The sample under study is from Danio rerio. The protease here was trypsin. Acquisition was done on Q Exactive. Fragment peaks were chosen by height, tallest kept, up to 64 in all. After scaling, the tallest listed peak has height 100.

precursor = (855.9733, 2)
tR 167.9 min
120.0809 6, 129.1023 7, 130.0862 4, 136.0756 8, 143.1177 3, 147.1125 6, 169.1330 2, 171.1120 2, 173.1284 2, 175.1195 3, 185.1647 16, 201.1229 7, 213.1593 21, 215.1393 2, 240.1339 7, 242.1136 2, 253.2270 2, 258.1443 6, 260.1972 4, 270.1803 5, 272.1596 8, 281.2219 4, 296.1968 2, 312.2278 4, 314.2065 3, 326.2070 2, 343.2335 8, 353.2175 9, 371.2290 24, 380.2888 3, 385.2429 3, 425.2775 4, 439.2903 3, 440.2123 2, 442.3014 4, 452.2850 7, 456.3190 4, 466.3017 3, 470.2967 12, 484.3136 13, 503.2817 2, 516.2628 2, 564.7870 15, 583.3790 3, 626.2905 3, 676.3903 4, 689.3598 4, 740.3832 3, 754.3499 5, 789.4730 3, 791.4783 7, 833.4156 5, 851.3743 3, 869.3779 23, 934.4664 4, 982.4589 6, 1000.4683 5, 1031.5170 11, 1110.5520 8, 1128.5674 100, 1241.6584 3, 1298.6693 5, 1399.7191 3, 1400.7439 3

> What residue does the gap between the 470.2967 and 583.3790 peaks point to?
The match is leucine or isoleucine (L/I): gap 113.0823, residue mass 113.0841.

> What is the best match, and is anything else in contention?
VIVTGLPPTGSWQDLK, probability 0.99

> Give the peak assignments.
mz,ion
129.1023,y1-H2O
130.0862,y1-NH3
143.1177,internal GL-CO
147.1125,y1
171.1120,internal GL
173.1284,internal VT-CO
185.1647,a2
201.1229,internal VT
213.1593,b2
240.1339,internal VTG-H2O
258.1443,internal VTG
260.1972,y2
272.1596,internal TGL
296.1968,internal IVT-H2O
312.2278,b3
314.2065,internal IVT
371.2290,internal IVTG
440.2123,internal PPTGS
442.3014,a5
452.2850,b5-H2O
470.2967,b5
503.2817,y4
516.2628,y9^2
564.7870,y10^2
583.3790,b6
626.2905,internal PPTGSW
689.3598,y5
833.4156,y7
934.4664,y8
1031.5170,y9
1110.5520,y10-H2O
1128.5674,y10
1241.6584,y11
1298.6693,y12
1399.7191,y13

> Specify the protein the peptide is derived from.
Serine/arginine-rich splicing factor 9 (srsf9, F1QVC6), residues 111 to 126.

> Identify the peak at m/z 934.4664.
m/z 934.4664 is identified as y8, representing the last 8 residues (TGSWQDLK), charge 1+.

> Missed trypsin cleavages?
No missed sites.

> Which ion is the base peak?
m/z 1128.5674 is labelled y10, which refers to the last 10 residues (PPTGSWQDLK), charge 1+.